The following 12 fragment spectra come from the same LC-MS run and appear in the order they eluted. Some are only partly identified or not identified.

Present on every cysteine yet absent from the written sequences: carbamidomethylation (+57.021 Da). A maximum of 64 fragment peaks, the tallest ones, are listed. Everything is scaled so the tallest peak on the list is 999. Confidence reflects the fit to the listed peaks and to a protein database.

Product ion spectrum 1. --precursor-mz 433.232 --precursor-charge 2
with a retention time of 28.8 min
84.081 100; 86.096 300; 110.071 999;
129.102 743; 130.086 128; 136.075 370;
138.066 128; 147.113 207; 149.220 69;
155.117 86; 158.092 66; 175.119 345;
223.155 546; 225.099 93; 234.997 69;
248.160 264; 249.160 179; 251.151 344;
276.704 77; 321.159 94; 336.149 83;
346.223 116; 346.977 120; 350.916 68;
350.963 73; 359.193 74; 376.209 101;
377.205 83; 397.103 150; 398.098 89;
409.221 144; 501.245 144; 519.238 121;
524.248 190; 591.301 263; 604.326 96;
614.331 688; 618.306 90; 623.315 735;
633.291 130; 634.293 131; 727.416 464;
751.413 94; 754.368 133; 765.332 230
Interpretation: HSFFVTK - weak, 50%
Neutral mass: 864.449 Da
Assignments:
84.081 100 Imm-K-NH3; 86.096 300 none; 110.071 999 Imm-H;
129.102 743 y1-H2O; 130.086 128 y1-NH3; 136.075 370 none;
138.066 128 none; 147.113 207 y1; 149.220 69 none;
155.117 86 none; 158.092 66 none; 175.119 345 none;
223.155 546 none; 225.099 93 b2; 234.997 69 none;
248.160 264 y2; 249.160 179 none; 251.151 344 none;
276.704 77 none; 321.159 94 none; 336.149 83 none;
346.223 116 none; 346.977 120 none; 350.916 68 none;
350.963 73 none; 359.193 74 none; 376.209 101 none;
377.205 83 none; 397.103 150 none; 398.098 89 none;
409.221 144 none; 501.245 144 none; 519.238 121 b4;
524.248 190 none; 591.301 263 none; 604.326 96 none;
614.331 688 none; 618.306 90 b5; 623.315 735 none;
633.291 130 none; 634.293 131 none; 727.416 464 none;
751.413 94 none; 754.368 133 none; 765.332 230 none

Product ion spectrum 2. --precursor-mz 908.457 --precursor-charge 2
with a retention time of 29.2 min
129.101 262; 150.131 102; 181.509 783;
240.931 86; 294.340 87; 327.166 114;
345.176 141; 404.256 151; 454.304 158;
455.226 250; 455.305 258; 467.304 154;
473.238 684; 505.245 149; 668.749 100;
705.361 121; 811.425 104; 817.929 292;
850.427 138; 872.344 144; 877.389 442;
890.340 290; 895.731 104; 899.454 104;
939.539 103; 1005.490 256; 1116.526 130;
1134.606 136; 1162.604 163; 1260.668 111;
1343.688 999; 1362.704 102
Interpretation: TDKQPLQKPSHCTIY - strong, 90%
Theoretical neutral mass: 1814.8985 Da
Matched intensity: 52%
Bond coverage: 6 of 14
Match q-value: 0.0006
Neutral mass: 1814.899 Da
Assignments:
129.101 262 none; 150.131 102 none; 181.509 783 none;
240.931 86 none; 294.340 87 none; 327.166 114 b3-H2O;
345.176 141 b3; 404.256 151 none; 454.304 158 none;
455.226 250 b4-H2O; 455.305 258 none; 467.304 154 none;
473.238 684 b4; 505.245 149 none; 668.749 100 none;
705.361 121 none; 811.425 104 b7; 817.929 292 b14++;
850.427 138 none; 872.344 144 none; 877.389 442 y7;
890.340 290 none; 895.731 104 none; 899.454 104 precursor-H2O++;
939.539 103 b8; 1005.490 256 y8; 1116.526 130 y9-NH3;
1134.606 136 none; 1162.604 163 none; 1260.668 111 b11;
1343.688 999 y11; 1362.704 102 none

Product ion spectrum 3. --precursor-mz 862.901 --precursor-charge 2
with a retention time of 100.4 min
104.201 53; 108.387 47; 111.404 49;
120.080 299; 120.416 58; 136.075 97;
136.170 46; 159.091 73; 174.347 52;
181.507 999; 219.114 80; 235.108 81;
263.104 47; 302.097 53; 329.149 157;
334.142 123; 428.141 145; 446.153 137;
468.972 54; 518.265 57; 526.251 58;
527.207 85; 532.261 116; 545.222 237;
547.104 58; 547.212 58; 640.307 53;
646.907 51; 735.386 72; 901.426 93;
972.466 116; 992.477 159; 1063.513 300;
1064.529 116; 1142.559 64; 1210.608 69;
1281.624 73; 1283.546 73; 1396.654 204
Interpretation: IDQLHQEQAFADFY - moderate, 80%
Neutral mass: 1723.787 Da
Assignments:
104.201 53 none; 108.387 47 none; 111.404 49 none;
120.080 299 Imm-F; 120.416 58 none; 136.075 97 Imm-Y;
136.170 46 none; 159.091 73 none; 174.347 52 none;
181.507 999 none; 219.114 80 none; 235.108 81 none;
263.104 47 none; 302.097 53 none; 329.149 157 y2;
334.142 123 int(FAD); 428.141 145 none; 446.153 137 none;
468.972 54 none; 518.265 57 none; 526.251 58 none;
527.207 85 none; 532.261 116 b9++; 545.222 237 none;
547.104 58 none; 547.212 58 none; 640.307 53 none;
646.907 51 none; 735.386 72 b6; 901.426 93 none;
972.466 116 none; 992.477 159 b8; 1063.513 300 b9;
1064.529 116 none; 1142.559 64 none; 1210.608 69 b10;
1281.624 73 b11; 1283.546 73 none; 1396.654 204 b12

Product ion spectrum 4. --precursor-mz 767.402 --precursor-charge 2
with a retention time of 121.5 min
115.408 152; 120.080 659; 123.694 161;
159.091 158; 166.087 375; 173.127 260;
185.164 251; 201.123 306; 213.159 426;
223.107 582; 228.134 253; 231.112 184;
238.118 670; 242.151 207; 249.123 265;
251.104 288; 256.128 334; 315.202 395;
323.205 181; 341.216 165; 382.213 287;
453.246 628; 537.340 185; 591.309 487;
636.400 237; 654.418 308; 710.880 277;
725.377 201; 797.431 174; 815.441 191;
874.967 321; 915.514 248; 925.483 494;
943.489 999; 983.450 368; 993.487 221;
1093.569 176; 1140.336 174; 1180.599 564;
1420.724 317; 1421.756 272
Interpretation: VLVQTLCEPASIGF - strong, 90%
Theoretical neutral mass: 1532.7909 Da
Matched intensity: 58%
Bond coverage: 5 of 13
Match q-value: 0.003
Neutral mass: 1532.789 Da
Assignments:
115.408 152 none; 120.080 659 Imm-F; 123.694 161 none;
159.091 158 none; 166.087 375 y1; 173.127 260 int(SI-CO);
185.164 251 a2; 201.123 306 int(SI); 213.159 426 b2;
223.107 582 y2; 228.134 253 int(VQ); 231.112 184 none;
238.118 670 int(PAS-H2O); 242.151 207 none; 249.123 265 none;
251.104 288 none; 256.128 334 int(PAS); 315.202 395 none;
323.205 181 none; 341.216 165 int(LVQ); 382.213 287 none;
453.246 628 none; 537.340 185 none; 591.309 487 y6;
636.400 237 b6-H2O; 654.418 308 b6; 710.880 277 none;
725.377 201 none; 797.431 174 b7-NH3; 815.441 191 none;
874.967 321 none; 915.514 248 none; 925.483 494 b8-H2O;
943.489 999 b8; 983.450 368 none; 993.487 221 none;
1093.569 176 b10-H2O; 1140.336 174 none; 1180.599 564 b11-H2O;
1420.724 317 none; 1421.756 272 none

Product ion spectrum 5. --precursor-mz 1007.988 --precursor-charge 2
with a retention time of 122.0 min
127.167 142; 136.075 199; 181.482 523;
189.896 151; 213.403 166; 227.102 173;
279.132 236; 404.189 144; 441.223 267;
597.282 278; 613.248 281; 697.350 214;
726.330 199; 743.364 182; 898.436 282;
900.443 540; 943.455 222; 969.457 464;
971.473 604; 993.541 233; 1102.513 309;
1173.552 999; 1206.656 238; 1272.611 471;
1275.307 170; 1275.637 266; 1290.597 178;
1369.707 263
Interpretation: GELTDNLVAMAPAAGYHVW - strong, 90%
Theoretical neutral mass: 2013.9618 Da
Matched intensity: 52%
Bond coverage: 6 of 18
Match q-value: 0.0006
Neutral mass: 2013.961 Da
Assignments:
127.167 142 none; 136.075 199 Imm-Y; 181.482 523 none;
189.896 151 none; 213.403 166 none; 227.102 173 none;
279.132 236 none; 404.189 144 none; 441.223 267 y3;
597.282 278 int(PAAGYH); 613.248 281 b6-NH3; 697.350 214 none;
726.330 199 b7-NH3; 743.364 182 b7; 898.436 282 none;
900.443 540 y8; 943.455 222 none; 969.457 464 none;
971.473 604 y9; 993.541 233 none; 1102.513 309 y10;
1173.552 999 y11; 1206.656 238 none; 1272.611 471 y12;
1275.307 170 none; 1275.637 266 none; 1290.597 178 none;
1369.707 263 none

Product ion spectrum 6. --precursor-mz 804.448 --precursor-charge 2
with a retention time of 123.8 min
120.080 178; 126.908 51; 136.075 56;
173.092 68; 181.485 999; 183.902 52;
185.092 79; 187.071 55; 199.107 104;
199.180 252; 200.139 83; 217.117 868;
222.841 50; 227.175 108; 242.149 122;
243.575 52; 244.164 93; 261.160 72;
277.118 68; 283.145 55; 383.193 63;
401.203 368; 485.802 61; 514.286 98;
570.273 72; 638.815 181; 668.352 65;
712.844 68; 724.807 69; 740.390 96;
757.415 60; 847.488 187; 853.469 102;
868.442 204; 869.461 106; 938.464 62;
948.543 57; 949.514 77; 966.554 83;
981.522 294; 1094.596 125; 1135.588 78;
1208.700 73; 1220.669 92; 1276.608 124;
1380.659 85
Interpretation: IIPTLEEGLQLPSPT - strong, 90%
Theoretical neutral mass: 1606.8818 Da
Matched intensity: 36%
Bond coverage: 6 of 14
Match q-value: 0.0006
Neutral mass: 1606.881 Da
Assignments:
120.080 178 none; 126.908 51 none; 136.075 56 none;
173.092 68 none; 181.485 999 none; 183.902 52 none;
185.092 79 none; 187.071 55 none; 199.107 104 y2-H2O;
199.180 252 a2; 200.139 83 none; 217.117 868 y2;
222.841 50 none; 227.175 108 b2; 242.149 122 none;
243.575 52 none; 244.164 93 none; 261.160 72 none;
277.118 68 none; 283.145 55 none; 383.193 63 y4-H2O;
401.203 368 y4; 485.802 61 none; 514.286 98 y5;
570.273 72 int(PTLEE); 638.815 181 none; 668.352 65 none;
712.844 68 none; 724.807 69 none; 740.390 96 none;
757.415 60 none; 847.488 187 none; 853.469 102 b8;
868.442 204 none; 869.461 106 none; 938.464 62 none;
948.543 57 b9-H2O; 949.514 77 none; 966.554 83 b9;
981.522 294 none; 1094.596 125 b10; 1135.588 78 none;
1208.700 73 none; 1220.669 92 none; 1276.608 124 none;
1380.659 85 none

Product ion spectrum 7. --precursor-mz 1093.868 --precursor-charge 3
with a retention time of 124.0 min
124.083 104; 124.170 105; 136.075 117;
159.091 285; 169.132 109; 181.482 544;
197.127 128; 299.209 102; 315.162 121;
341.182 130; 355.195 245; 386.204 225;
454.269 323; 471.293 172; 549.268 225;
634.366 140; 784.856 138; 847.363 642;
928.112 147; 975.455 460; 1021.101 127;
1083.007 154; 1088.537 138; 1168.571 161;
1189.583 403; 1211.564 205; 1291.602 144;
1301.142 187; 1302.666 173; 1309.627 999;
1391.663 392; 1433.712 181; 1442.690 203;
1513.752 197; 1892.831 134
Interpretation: ALSGGLYPVSAVLCDDDIMLTIKPGEHGSTY - strong, 90%
Theoretical neutral mass: 3278.5839 Da
Matched intensity: 54%
Bond coverage: 10 of 30
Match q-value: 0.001
Neutral mass: 3278.582 Da
Assignments:
124.083 104 none; 124.170 105 none; 136.075 117 Imm-Y;
159.091 285 none; 169.132 109 int(PV-CO); 181.482 544 none;
197.127 128 int(PV); 299.209 102 none; 315.162 121 none;
341.182 130 none; 355.195 245 int(PVSA); 386.204 225 b5;
454.269 323 int(PVSAV); 471.293 172 none; 549.268 225 none;
634.366 140 none; 784.856 138 none; 847.363 642 y8;
928.112 147 none; 975.455 460 y9; 1021.101 127 none;
1083.007 154 y19++; 1088.537 138 y10; 1168.571 161 none;
1189.583 403 y11; 1211.564 205 y22++; 1291.602 144 none;
1301.142 187 none; 1302.666 173 y12; 1309.627 999 y24++;
1391.663 392 none; 1433.712 181 y13; 1442.690 203 none;
1513.752 197 none; 1892.831 134 none

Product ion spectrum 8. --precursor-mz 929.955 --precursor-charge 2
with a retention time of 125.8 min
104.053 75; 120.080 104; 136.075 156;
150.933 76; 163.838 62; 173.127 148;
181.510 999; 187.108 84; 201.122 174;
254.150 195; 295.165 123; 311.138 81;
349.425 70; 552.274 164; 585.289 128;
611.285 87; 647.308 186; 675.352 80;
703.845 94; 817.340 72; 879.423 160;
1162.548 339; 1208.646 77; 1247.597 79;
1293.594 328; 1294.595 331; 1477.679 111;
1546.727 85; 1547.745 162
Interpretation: SVDLHPTEPWMLASLY - strong, 90%
Theoretical neutral mass: 1857.8971 Da
Matched intensity: 46%
Bond coverage: 7 of 15
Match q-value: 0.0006
Neutral mass: 1857.895 Da
Assignments:
104.053 75 Imm-M; 120.080 104 none; 136.075 156 Imm-Y;
150.933 76 none; 163.838 62 none; 173.127 148 none;
181.510 999 none; 187.108 84 b2; 201.122 174 none;
254.150 195 none; 295.165 123 y2; 311.138 81 none;
349.425 70 none; 552.274 164 b5; 585.289 128 none;
611.285 87 int(PTEPW); 647.308 186 b11++; 675.352 80 none;
703.845 94 b12++; 817.340 72 none; 879.423 160 b8;
1162.548 339 b10; 1208.646 77 none; 1247.597 79 none;
1293.594 328 b11; 1294.595 331 b11 M+1; 1477.679 111 none;
1546.727 85 b14-H2O; 1547.745 162 none

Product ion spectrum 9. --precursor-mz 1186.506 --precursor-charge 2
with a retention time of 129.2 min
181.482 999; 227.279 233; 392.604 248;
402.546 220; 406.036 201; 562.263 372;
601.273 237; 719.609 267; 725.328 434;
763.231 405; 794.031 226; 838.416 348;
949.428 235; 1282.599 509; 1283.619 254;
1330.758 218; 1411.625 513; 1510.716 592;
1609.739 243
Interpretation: DDSNESDVVESLDEIYHTGTF - strong, 90%
Theoretical neutral mass: 2370.9976 Da
Matched intensity: 50%
Bond coverage: 7 of 20
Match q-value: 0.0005
Neutral mass: 2370.997 Da
Assignments:
181.482 999 none; 227.279 233 none; 392.604 248 none;
402.546 220 none; 406.036 201 none; 562.263 372 y5;
601.273 237 none; 719.609 267 none; 725.328 434 y6;
763.231 405 b7; 794.031 226 none; 838.416 348 y7;
949.428 235 y8-H2O; 1282.599 509 y11; 1283.619 254 none;
1330.758 218 none; 1411.625 513 y12; 1510.716 592 y13;
1609.739 243 none

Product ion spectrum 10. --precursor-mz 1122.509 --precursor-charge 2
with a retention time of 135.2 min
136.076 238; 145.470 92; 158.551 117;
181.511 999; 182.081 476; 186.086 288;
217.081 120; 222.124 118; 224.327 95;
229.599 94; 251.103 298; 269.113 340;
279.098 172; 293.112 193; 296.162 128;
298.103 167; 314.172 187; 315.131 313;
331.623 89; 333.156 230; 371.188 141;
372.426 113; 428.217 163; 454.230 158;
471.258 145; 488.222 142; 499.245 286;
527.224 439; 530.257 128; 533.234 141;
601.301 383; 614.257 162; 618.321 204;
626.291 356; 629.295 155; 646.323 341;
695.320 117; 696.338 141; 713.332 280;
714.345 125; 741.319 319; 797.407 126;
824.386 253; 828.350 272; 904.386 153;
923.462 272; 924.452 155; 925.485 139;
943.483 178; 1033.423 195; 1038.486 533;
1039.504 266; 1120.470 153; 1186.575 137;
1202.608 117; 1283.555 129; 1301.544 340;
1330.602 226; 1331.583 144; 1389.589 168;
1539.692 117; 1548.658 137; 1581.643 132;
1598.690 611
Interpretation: GQELAFPLSPDWQVDYESY - strong, 90%
Theoretical neutral mass: 2243.0059 Da
Matched intensity: 44%
Bond coverage: 8 of 18
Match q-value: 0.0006
Neutral mass: 2243.003 Da
Assignments:
136.076 238 Imm-Y; 145.470 92 none; 158.551 117 none;
181.511 999 none; 182.081 476 y1; 186.086 288 b2;
217.081 120 none; 222.124 118 none; 224.327 95 none;
229.599 94 none; 251.103 298 y2-H2O; 269.113 340 y2;
279.098 172 none; 293.112 193 none; 296.162 128 int(ELA-H2O);
298.103 167 b3-NH3; 314.172 187 int(ELA); 315.131 313 b3;
331.623 89 none; 333.156 230 none; 371.188 141 none;
372.426 113 none; 428.217 163 b4; 454.230 158 none;
471.258 145 a5; 488.222 142 none; 499.245 286 b5;
527.224 439 int(PDWQ); 530.257 128 none; 533.234 141 none;
601.301 383 none; 614.257 162 none; 618.321 204 a6;
626.291 356 int(PDWQV); 629.295 155 b6-NH3; 646.323 341 b6;
695.320 117 none; 696.338 141 int(PLSPDW); 713.332 280 none;
714.345 125 none; 741.319 319 int(PDWQVD); 797.407 126 none;
824.386 253 none; 828.350 272 none; 904.386 153 none;
923.462 272 none; 924.452 155 none; 925.485 139 b9-H2O;
943.483 178 b9; 1033.423 195 none; 1038.486 533 none;
1039.504 266 none; 1120.470 153 none; 1186.575 137 none;
1202.608 117 none; 1283.555 129 none; 1301.544 340 y10;
1330.602 226 none; 1331.583 144 none; 1389.589 168 none;
1539.692 117 none; 1548.658 137 none; 1581.643 132 none;
1598.690 611 y13

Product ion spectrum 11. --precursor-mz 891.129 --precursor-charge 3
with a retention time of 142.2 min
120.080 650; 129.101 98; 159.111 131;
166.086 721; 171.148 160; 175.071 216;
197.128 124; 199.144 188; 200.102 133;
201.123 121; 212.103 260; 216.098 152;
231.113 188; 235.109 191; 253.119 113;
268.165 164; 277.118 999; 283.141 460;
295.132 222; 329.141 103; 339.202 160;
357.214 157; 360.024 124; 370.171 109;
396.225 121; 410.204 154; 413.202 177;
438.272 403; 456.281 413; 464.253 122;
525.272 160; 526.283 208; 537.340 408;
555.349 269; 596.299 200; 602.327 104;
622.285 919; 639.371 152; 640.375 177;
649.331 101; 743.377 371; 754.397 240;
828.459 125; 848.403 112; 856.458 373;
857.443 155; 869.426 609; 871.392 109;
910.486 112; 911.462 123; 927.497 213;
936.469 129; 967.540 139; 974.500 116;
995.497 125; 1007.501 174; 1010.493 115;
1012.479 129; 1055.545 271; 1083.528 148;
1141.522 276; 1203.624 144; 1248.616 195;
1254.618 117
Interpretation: VVSIGVPVSELLDDPSGPAGSLTSVEF - strong, 90%
Theoretical neutral mass: 2670.3640 Da
Matched intensity: 45%
Bond coverage: 8 of 26
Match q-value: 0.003
Neutral mass: 2670.365 Da
Assignments:
120.080 650 Imm-F; 129.101 98 none; 159.111 131 none;
166.086 721 y1; 171.148 160 a2; 175.071 216 none;
197.128 124 none; 199.144 188 b2; 200.102 133 none;
201.123 121 none; 212.103 260 none; 216.098 152 int(AGS);
231.113 188 none; 235.109 191 none; 253.119 113 none;
268.165 164 b3-H2O; 277.118 999 y2-H2O; 283.141 460 int(GPAG);
295.132 222 y2; 329.141 103 none; 339.202 160 none;
357.214 157 int(VSIG); 360.024 124 none; 370.171 109 none;
396.225 121 none; 410.204 154 int(PSGPA); 413.202 177 int(PVSE);
438.272 403 b5-H2O; 456.281 413 b5; 464.253 122 none;
525.272 160 none; 526.283 208 int(PVSEL); 537.340 408 b6-H2O;
555.349 269 b6; 596.299 200 none; 602.327 104 none;
622.285 919 none; 639.371 152 int(PVSELL); 640.375 177 none;
649.331 101 none; 743.377 371 none; 754.397 240 none;
828.459 125 none; 848.403 112 none; 856.458 373 none;
857.443 155 none; 869.426 609 none; 871.392 109 none;
910.486 112 none; 911.462 123 none; 927.497 213 none;
936.469 129 none; 967.540 139 b10; 974.500 116 none;
995.497 125 none; 1007.501 174 y10; 1010.493 115 none;
1012.479 129 none; 1055.545 271 none; 1083.528 148 none;
1141.522 276 none; 1203.624 144 none; 1248.616 195 y13;
1254.618 117 none

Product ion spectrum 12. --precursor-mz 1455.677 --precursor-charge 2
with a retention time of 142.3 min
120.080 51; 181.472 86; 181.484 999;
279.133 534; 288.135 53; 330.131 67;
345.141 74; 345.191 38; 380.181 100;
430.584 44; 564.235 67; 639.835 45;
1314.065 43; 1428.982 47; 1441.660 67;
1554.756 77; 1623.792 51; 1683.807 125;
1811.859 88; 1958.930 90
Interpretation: ASFEEASNQLINHIEQFLDTNETPY - strong, 90%
Theoretical neutral mass: 2909.3355 Da
Matched intensity: 51%
Bond coverage: 8 of 24
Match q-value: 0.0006
Neutral mass: 2909.339 Da
Assignments:
120.080 51 Imm-F; 181.472 86 none; 181.484 999 none;
279.133 534 y2; 288.135 53 b3-H2O; 330.131 67 int(EEA);
345.141 74 int(TNE); 345.191 38 none; 380.181 100 y3;
430.584 44 none; 564.235 67 b5; 639.835 45 none;
1314.065 43 none; 1428.982 47 none; 1441.660 67 b13;
1554.756 77 b14; 1623.792 51 none; 1683.807 125 b15;
1811.859 88 b16; 1958.930 90 b17

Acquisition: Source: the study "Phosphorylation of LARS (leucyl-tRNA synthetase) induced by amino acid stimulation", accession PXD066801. organism=Homo sapiens. Conditions of this sample: strain: HEK293T; material: cells; genotype: overexpression of FLAG-tagged LARS; extract: anti-FLAG affinity purification, in-gel digest of LARS band. The proteins underwent trypsin digestion. MS used: Orbitrap Eclipse.